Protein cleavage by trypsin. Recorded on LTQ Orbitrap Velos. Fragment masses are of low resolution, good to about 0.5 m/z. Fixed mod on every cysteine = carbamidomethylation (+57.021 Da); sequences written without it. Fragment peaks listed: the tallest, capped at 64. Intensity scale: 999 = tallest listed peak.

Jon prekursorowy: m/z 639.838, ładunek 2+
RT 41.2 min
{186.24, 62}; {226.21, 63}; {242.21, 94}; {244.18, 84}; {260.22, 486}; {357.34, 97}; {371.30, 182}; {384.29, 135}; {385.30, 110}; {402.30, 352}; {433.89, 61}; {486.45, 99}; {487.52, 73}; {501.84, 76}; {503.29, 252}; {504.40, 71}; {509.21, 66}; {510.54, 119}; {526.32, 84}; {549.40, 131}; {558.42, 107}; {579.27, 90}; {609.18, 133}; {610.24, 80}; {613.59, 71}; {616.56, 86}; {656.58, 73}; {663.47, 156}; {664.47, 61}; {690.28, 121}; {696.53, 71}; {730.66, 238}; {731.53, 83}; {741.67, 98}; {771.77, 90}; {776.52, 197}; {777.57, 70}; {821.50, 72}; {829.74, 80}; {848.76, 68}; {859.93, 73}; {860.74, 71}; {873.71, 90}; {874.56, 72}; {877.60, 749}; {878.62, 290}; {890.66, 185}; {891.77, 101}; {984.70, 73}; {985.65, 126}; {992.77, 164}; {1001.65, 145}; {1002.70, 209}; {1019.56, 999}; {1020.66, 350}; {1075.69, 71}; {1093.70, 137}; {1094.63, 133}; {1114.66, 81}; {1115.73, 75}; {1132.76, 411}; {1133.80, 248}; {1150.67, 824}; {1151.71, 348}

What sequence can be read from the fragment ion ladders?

Precursor m/z 639.838, charge 2+, neutral mass 1277.661 Da.

y-ion series, C-terminus onward, starting at 19.018 (water plus a proton):
y2 260.22: +241.20 = maybe K/Q + L/I; order not shown
y4 503.29: +243.07 = maybe D + K/Q, or E + N, or G + W, or R + S; order not shown
y5 616.56: +113.27 = L/I
y6 730.66: +114.10 = N
y7 877.60: +146.94 = F
y9 1093.70: +216.10 = maybe D + T, or E + S; order not shown
y10 1150.67: +56.97 = G
What remains between the final y ion and the whole peptide (MH+)? 128.00 = K/Q

For the b series, read from the N-terminus and start from a proton (1.007):
b2 186.24: +185.23 = maybe A + N, or G + K/Q; order not shown
b4 402.30: +216.06 = maybe D + T, or E + S; order not shown
b5 549.40: +147.10 = F
b6 663.47: +114.07 = N
b7 776.52: +113.05 = L/I
b8 890.66: +114.14 = N
b9 1019.56: +128.90 = E
b10 1132.76: +113.20 = L/I
End of the b ladder to MH+ - H2O: 127.90 = K/Q

Sequence with mass gaps: (K/Q)G[216.06 Da]FNLNEL(K/Q). Leu and Ile weigh the same, so both are written L.

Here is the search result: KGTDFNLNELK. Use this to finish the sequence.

TD weighs 216.075, for the gap of 216.06.
Whole peptide: calculated 1277.662 Da, measured 1277.661.

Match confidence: 99%
Annotated peaks: 260.22: y2 +LK, 503.29: y4 +NE, 616.56: y5 +L, 730.66: y6 +N, 877.60: y7 +F, 1093.70: y9 +TD, 1150.67: y10 +G, 186.24: b2 +KG, 402.30: b4 +TD, 549.40: b5 +F, 663.47: b6 +N, 776.52: b7 +L, 890.66: b8 +N, 1019.56: b9 +E, 510.54: b9++, 1132.76: b10 +L, 242.21: y2-H2O, 371.30: y3-H2O, 486.45: y4-NH3, 1075.69: y9-H2O, 384.29: b4-H2O, 1001.65: b9-H2O, 1114.66: b10-H2O, 504.40: y4 iso1, 664.47: b6 iso1, 731.53: y6 iso1, 777.57: b7 iso1, 878.62: y7 iso1, 891.77: b8 iso1, 1020.66: b9 iso1, 1133.80: b10 iso1, 1151.71: y10 iso1